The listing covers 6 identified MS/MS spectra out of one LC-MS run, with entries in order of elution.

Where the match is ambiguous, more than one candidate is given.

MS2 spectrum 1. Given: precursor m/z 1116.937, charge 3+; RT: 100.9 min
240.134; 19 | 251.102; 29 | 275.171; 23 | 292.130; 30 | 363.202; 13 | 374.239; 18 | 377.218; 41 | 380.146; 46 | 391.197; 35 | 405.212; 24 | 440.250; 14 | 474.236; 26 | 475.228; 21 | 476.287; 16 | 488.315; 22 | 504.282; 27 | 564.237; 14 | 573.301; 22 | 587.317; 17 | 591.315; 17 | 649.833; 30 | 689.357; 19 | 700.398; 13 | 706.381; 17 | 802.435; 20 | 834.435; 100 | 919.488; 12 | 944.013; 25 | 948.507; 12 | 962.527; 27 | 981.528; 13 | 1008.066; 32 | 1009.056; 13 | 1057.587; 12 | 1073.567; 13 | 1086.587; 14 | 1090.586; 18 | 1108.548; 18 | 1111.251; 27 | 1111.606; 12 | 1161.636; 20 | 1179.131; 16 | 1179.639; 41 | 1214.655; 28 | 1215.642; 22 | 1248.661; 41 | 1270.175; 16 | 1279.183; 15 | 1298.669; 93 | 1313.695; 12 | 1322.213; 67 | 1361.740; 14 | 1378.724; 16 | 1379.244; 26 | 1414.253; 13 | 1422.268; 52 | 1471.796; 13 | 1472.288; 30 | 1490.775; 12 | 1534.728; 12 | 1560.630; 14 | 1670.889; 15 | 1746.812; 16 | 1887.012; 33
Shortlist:
- LSGFVSISQANEVKPSIVEISAQKPSFEVGAK at M+2, firm, 99%
Intensity explained: 60% | Cleavages seen: 18 of 31 | Taxon: Nematostella vectensis | Residues the ladder does not order: L1-F4, S8-Q9, N11-E12, P15-V18, P25-E28, G30-K32
Ions assigned:
240.134; 19 b3-H2O | 251.102; 29 unknown | 275.171; 23 y3 | 292.130; 30 int SGF | 363.202; 13 unknown | 374.239; 18 y4 | 377.218; 41 a4 | 380.146; 46 unknown | 391.197; 35 int SGFV | 405.212; 24 b4 | 440.250; 14 unknown | 474.236; 26 unknown | 475.228; 21 unknown | 476.287; 16 a5 | 488.315; 22 unknown | 504.282; 27 b5 | 564.237; 14 unknown | 573.301; 22 b6-H2O | 587.317; 17 unknown | 591.315; 17 b6 | 649.833; 30 unknown | 689.357; 19 unknown | 700.398; 13 unknown | 706.381; 17 unknown | 802.435; 20 unknown | 834.435; 100 y8 | 919.488; 12 b9 | 944.013; 25 y18^2 | 948.507; 12 unknown | 962.527; 27 y9 | 981.528; 13 unknown | 1008.066; 32 y19^2 | 1009.056; 13 unknown | 1057.587; 12 y20^2 | 1073.567; 13 y10-NH3 | 1086.587; 14 unknown | 1090.586; 18 y10 | 1108.548; 18 unknown | 1111.251; 27 unknown | 1111.606; 12 unknown | 1161.636; 20 y11 | 1179.131; 16 y22^2 | 1179.639; 41 y22^2 isotope | 1214.655; 28 y23^2 | 1215.642; 22 unknown | 1248.661; 41 y12 | 1270.175; 16 y24-NH3^2 | 1279.183; 15 unknown | 1298.669; 93 unknown | 1313.695; 12 y25-NH3^2 | 1322.213; 67 y25^2 | 1361.740; 14 y13 | 1378.724; 16 y26^2 | 1379.244; 26 unknown | 1414.253; 13 b27-NH3^2 | 1422.268; 52 y27^2 | 1471.796; 13 y28^2 | 1472.288; 30 y28^2 isotope | 1490.775; 12 y14 | 1534.728; 12 unknown | 1560.630; 14 unknown | 1670.889; 15 unknown | 1746.812; 16 unknown | 1887.012; 33 y18

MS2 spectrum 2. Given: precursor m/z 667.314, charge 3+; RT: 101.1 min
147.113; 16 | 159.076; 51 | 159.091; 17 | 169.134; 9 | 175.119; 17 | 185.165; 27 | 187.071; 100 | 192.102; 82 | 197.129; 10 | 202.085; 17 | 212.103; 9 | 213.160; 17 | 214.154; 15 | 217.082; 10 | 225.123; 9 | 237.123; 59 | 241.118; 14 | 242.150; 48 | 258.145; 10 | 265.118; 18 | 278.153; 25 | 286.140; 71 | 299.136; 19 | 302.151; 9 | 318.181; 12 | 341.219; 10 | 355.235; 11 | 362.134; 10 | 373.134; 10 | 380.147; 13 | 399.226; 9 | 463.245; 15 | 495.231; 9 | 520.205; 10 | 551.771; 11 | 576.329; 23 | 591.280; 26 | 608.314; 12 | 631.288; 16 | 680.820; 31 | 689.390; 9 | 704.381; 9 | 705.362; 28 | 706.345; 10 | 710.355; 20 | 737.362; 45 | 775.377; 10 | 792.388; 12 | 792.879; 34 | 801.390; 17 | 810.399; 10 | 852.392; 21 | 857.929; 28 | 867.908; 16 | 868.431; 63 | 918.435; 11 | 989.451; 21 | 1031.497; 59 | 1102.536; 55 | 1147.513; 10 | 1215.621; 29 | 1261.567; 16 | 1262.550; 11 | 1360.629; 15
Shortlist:
- YTDAEGFLAYYEIC(cam)KR at M+1, firm, 99%
Intensity explained: 33% | Cleavages seen: 11 of 15 | Residues the ladder does not order: A4-E5, G6-F7, Y11-E12, C14-K15
Ions assigned:
147.113; 16 unknown | 159.076; 51 unknown | 159.091; 17 unknown | 169.134; 9 unknown | 175.119; 17 y1 | 185.165; 27 unknown | 187.071; 100 unknown | 192.102; 82 unknown | 197.129; 10 unknown | 202.085; 17 unknown | 212.103; 9 unknown | 213.160; 17 unknown | 214.154; 15 unknown | 217.082; 10 unknown | 225.123; 9 unknown | 237.123; 59 a2 | 241.118; 14 unknown | 242.150; 48 unknown | 258.145; 10 unknown | 265.118; 18 b2 | 278.153; 25 unknown | 286.140; 71 unknown | 299.136; 19 unknown | 302.151; 9 unknown | 318.181; 12 int GFL | 341.219; 10 unknown | 355.235; 11 unknown | 362.134; 10 b3-H2O | 373.134; 10 int DAEG | 380.147; 13 b3 | 399.226; 9 unknown | 463.245; 15 y3 | 495.231; 9 unknown | 520.205; 10 unknown | 551.771; 11 y8^2 | 576.329; 23 y4 | 591.280; 26 unknown | 608.314; 12 y9^2 | 631.288; 16 unknown | 680.820; 31 unknown | 689.390; 9 unknown | 704.381; 9 unknown | 705.362; 28 unknown | 706.345; 10 unknown | 710.355; 20 y11^2 | 737.362; 45 unknown | 775.377; 10 unknown | 792.388; 12 unknown | 792.879; 34 unknown | 801.390; 17 y13-H2O^2 | 810.399; 10 y13^2 | 852.392; 21 unknown | 857.929; 28 unknown | 867.908; 16 y14^2 | 868.431; 63 y6 | 918.435; 11 y15^2 | 989.451; 21 unknown | 1031.497; 59 y7 | 1102.536; 55 y8 | 1147.513; 10 unknown | 1215.621; 29 y9 | 1261.567; 16 unknown | 1262.550; 11 unknown | 1360.629; 15 unknown

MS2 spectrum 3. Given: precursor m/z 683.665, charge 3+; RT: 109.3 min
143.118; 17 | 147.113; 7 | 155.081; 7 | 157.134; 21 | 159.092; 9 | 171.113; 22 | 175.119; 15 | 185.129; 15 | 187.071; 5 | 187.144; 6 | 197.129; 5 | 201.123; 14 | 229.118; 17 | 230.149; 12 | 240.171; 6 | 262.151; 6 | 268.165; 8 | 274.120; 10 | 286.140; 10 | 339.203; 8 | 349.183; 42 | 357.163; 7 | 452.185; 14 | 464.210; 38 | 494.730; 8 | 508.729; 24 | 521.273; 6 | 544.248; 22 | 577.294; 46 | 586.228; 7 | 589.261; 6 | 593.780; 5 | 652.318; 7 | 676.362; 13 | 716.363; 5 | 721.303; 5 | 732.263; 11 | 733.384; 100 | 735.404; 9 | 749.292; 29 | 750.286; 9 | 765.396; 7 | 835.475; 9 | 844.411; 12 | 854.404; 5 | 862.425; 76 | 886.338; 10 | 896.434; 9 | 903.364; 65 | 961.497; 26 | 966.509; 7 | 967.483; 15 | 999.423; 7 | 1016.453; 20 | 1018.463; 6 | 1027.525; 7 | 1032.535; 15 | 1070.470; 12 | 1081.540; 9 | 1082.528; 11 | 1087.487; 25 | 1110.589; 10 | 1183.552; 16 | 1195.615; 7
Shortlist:
- C(cam)PVDNYPGLAVEGVLDSSR at M+1, firm, 99%
Intensity explained: 73% | Cleavages seen: 14 of 18 | Taxon: Nematostella vectensis | Residues the ladder does not order: C1-V3, D4-N5, P7-G8
Ions assigned:
143.118; 17 int GL-CO | 147.113; 7 unknown | 155.081; 7 int PG | 157.134; 21 int LA-CO | 159.092; 9 unknown | 171.113; 22 int GL | 175.119; 15 y1 | 185.129; 15 int LA | 187.071; 5 int EG | 187.144; 6 unknown | 197.129; 5 int PV | 201.123; 14 int VE-CO | 229.118; 17 int VE | 230.149; 12 unknown | 240.171; 6 unknown | 262.151; 6 y2 | 268.165; 8 int PGL | 274.120; 10 unknown | 286.140; 10 int VEG | 339.203; 8 int PGLA | 349.183; 42 y3 | 357.163; 7 b3 | 452.185; 14 unknown | 464.210; 38 y4 | 494.730; 8 unknown | 508.729; 24 unknown | 521.273; 6 unknown | 544.248; 22 unknown | 577.294; 46 y5 | 586.228; 7 b5 | 589.261; 6 int PVDNY | 593.780; 5 unknown | 652.318; 7 unknown | 676.362; 13 y6 | 716.363; 5 y7-NH3 | 721.303; 5 unknown | 732.263; 11 b6-NH3 | 733.384; 100 y7 | 735.404; 9 unknown | 749.292; 29 b6 | 750.286; 9 unknown | 765.396; 7 unknown | 835.475; 9 unknown | 844.411; 12 y8-H2O | 854.404; 5 unknown | 862.425; 76 y8 | 886.338; 10 b8-NH3 | 896.434; 9 unknown | 903.364; 65 b8 | 961.497; 26 y9 | 966.509; 7 unknown | 967.483; 15 unknown | 999.423; 7 b9-NH3 | 1016.453; 20 b9 | 1018.463; 6 unknown | 1027.525; 7 unknown | 1032.535; 15 y10 | 1070.470; 12 b10-NH3 | 1081.540; 9 unknown | 1082.528; 11 unknown | 1087.487; 25 b10 | 1110.589; 10 unknown | 1183.552; 16 unknown | 1195.615; 7 unknown

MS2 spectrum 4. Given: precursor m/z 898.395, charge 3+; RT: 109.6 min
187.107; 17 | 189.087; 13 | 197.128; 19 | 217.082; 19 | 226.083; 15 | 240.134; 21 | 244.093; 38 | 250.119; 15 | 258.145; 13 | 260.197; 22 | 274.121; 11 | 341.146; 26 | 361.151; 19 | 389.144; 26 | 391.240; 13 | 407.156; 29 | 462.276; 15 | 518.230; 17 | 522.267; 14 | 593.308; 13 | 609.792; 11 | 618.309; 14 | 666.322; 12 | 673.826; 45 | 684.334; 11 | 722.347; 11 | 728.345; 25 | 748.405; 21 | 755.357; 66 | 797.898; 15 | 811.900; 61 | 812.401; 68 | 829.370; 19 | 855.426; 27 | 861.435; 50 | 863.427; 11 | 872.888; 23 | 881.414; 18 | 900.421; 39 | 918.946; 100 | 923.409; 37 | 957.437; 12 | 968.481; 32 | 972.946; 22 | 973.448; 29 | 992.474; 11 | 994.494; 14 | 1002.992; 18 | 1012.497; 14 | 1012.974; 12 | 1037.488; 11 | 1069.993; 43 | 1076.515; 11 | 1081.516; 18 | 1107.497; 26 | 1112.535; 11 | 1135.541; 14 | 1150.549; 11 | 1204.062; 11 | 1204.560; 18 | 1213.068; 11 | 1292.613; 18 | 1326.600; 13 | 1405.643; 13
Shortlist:
- ENYFPQDPDFITDEMKEAPSYR at M+1, good, 85%
- ENYFPQ(deam)DPDFITDEMKEAPSYR, speculative, 5%
Intensity explained: 15% | Cleavages seen: 8 of 21 | Taxon: Nematostella vectensis | Residues the ladder does not order: E1-N2, P5-Q6, D7-I11, T12-K16, P19-R22
Ions assigned, assuming the first:
187.107; 17 unknown | 189.087; 13 unknown | 197.128; 19 unknown | 217.082; 19 unknown | 226.083; 15 b2-H2O | 240.134; 21 unknown | 244.093; 38 b2 | 250.119; 15 unknown | 258.145; 13 unknown | 260.197; 22 unknown | 274.121; 11 unknown | 341.146; 26 unknown | 361.151; 19 unknown | 389.144; 26 b3-H2O | 391.240; 13 unknown | 407.156; 29 b3 | 462.276; 15 unknown | 518.230; 17 unknown | 522.267; 14 y4 | 593.308; 13 y5 | 609.792; 11 unknown | 618.309; 14 unknown | 666.322; 12 unknown | 673.826; 45 unknown | 684.334; 11 unknown | 722.347; 11 y6 | 728.345; 25 unknown | 748.405; 21 unknown | 755.357; 66 unknown | 797.898; 15 unknown | 811.900; 61 unknown | 812.401; 68 unknown | 829.370; 19 unknown | 855.426; 27 unknown | 861.435; 50 unknown | 863.427; 11 unknown | 872.888; 23 unknown | 881.414; 18 unknown | 900.421; 39 unknown | 918.946; 100 unknown | 923.409; 37 unknown | 957.437; 12 y16^2 | 968.481; 32 unknown | 972.946; 22 unknown | 973.448; 29 unknown | 992.474; 11 unknown | 994.494; 14 unknown | 1002.992; 18 unknown | 1012.497; 14 unknown | 1012.974; 12 unknown | 1037.488; 11 unknown | 1069.993; 43 y18^2 | 1076.515; 11 unknown | 1081.516; 18 unknown | 1107.497; 26 unknown | 1112.535; 11 unknown | 1135.541; 14 unknown | 1150.549; 11 unknown | 1204.062; 11 unknown | 1204.560; 18 unknown | 1213.068; 11 unknown | 1292.613; 18 unknown | 1326.600; 13 y11 | 1405.643; 13 unknown

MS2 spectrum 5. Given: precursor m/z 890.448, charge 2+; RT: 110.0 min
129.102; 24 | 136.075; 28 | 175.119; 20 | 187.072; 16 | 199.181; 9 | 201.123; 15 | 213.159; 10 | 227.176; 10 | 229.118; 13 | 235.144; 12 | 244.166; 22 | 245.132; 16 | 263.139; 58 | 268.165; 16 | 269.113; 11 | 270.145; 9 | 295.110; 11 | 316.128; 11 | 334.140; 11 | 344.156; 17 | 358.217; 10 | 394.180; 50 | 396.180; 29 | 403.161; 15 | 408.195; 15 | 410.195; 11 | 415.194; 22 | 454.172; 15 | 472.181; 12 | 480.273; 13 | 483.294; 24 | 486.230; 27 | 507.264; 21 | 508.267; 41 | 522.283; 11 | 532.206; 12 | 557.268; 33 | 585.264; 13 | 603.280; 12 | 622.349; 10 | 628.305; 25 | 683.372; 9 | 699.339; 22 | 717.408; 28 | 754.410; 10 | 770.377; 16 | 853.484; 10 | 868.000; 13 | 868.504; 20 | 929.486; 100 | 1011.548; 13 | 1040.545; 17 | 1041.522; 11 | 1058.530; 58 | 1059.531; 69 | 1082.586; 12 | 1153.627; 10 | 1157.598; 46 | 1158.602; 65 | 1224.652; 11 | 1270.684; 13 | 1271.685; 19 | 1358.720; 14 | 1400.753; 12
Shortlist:
- EGFSSLVEPDVNVMVR at M+2, firm, 99%
Intensity explained: 36% | Cleavages seen: 8 of 15 | Taxon: Nematostella vectensis | Residues the ladder does not order: E1-G2, P9-D10, V11-V15
Ions assigned:
129.102; 24 unknown | 136.075; 28 unknown | 175.119; 20 y1 | 187.072; 16 b2 | 199.181; 9 unknown | 201.123; 15 unknown | 213.159; 10 unknown | 227.176; 10 unknown | 229.118; 13 unknown | 235.144; 12 unknown | 244.166; 22 unknown | 245.132; 16 unknown | 263.139; 58 unknown | 268.165; 16 unknown | 269.113; 11 unknown | 270.145; 9 unknown | 295.110; 11 unknown | 316.128; 11 b3-H2O | 334.140; 11 b3 | 344.156; 17 unknown | 358.217; 10 unknown | 394.180; 50 unknown | 396.180; 29 unknown | 403.161; 15 b4-H2O | 408.195; 15 unknown | 410.195; 11 unknown | 415.194; 22 unknown | 454.172; 15 unknown | 472.181; 12 unknown | 480.273; 13 unknown | 483.294; 24 unknown | 486.230; 27 unknown | 507.264; 21 unknown | 508.267; 41 unknown | 522.283; 11 unknown | 532.206; 12 unknown | 557.268; 33 unknown | 585.264; 13 unknown | 603.280; 12 b6-H2O | 622.349; 10 unknown | 628.305; 25 unknown | 683.372; 9 unknown | 699.339; 22 unknown | 717.408; 28 y6 | 754.410; 10 unknown | 770.377; 16 unknown | 853.484; 10 unknown | 868.000; 13 unknown | 868.504; 20 unknown | 929.486; 100 y8 | 1011.548; 13 unknown | 1040.545; 17 unknown | 1041.522; 11 unknown | 1058.530; 58 y9 | 1059.531; 69 y9 isotope | 1082.586; 12 unknown | 1153.627; 10 unknown | 1157.598; 46 y10 | 1158.602; 65 y10 isotope | 1224.652; 11 unknown | 1270.684; 13 y11 | 1271.685; 19 y11 isotope | 1358.720; 14 unknown | 1400.753; 12 unknown

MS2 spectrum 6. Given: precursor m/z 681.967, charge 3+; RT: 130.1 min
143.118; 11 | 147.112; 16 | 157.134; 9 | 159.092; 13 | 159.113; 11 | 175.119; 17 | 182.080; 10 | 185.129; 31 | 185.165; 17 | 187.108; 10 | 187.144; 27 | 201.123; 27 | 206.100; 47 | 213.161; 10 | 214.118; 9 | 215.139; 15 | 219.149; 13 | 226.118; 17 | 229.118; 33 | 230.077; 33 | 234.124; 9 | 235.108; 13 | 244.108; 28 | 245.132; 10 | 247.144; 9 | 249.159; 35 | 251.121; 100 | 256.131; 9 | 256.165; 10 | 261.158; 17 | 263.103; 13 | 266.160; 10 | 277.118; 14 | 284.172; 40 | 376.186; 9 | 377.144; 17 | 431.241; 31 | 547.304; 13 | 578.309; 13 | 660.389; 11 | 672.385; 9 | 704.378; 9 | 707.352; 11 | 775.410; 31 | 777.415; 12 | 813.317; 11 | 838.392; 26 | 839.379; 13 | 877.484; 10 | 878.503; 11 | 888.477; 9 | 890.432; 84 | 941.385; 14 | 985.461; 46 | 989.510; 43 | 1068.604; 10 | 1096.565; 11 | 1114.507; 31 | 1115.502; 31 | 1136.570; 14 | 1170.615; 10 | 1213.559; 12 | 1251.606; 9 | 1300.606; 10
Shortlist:
- MFDNFSSVEFMEFFHK at M+2, good, 95%
Intensity explained: 31% | Cleavages seen: 9 of 15 | Taxon: Nematostella vectensis | Residues the ladder does not order: M1-S6, S7-V8
Ions assigned:
143.118; 11 unknown | 147.112; 16 y1 | 157.134; 9 unknown | 159.092; 13 unknown | 159.113; 11 unknown | 175.119; 17 unknown | 182.080; 10 unknown | 185.129; 31 unknown | 185.165; 17 unknown | 187.108; 10 unknown | 187.144; 27 unknown | 201.123; 27 unknown | 206.100; 47 unknown | 213.161; 10 unknown | 214.118; 9 unknown | 215.139; 15 unknown | 219.149; 13 unknown | 226.118; 17 unknown | 229.118; 33 unknown | 230.077; 33 unknown | 234.124; 9 unknown | 235.108; 13 unknown | 244.108; 28 unknown | 245.132; 10 unknown | 247.144; 9 unknown | 249.159; 35 unknown | 251.121; 100 a2 | 256.131; 9 unknown | 256.165; 10 unknown | 261.158; 17 unknown | 263.103; 13 unknown | 266.160; 10 y2-H2O | 277.118; 14 unknown | 284.172; 40 y2 | 376.186; 9 int VEF | 377.144; 17 int FDN | 431.241; 31 y3 | 547.304; 13 unknown | 578.309; 13 y4 | 660.389; 11 unknown | 672.385; 9 unknown | 704.378; 9 unknown | 707.352; 11 y5 | 775.410; 31 unknown | 777.415; 12 unknown | 813.317; 11 unknown | 838.392; 26 y6 | 839.379; 13 unknown | 877.484; 10 unknown | 878.503; 11 unknown | 888.477; 9 unknown | 890.432; 84 unknown | 941.385; 14 unknown | 985.461; 46 y7 | 989.510; 43 unknown | 1068.604; 10 unknown | 1096.565; 11 unknown | 1114.507; 31 y8 | 1115.502; 31 y8 isotope | 1136.570; 14 unknown | 1170.615; 10 unknown | 1213.559; 12 unknown | 1251.606; 9 unknown | 1300.606; 10 y10

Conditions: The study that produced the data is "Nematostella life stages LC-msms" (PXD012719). Organism: Nematostella vectensis. Digestion was done with trypsin. The instrument in this experiment was Q Exactive; ions were fragmented by HCD.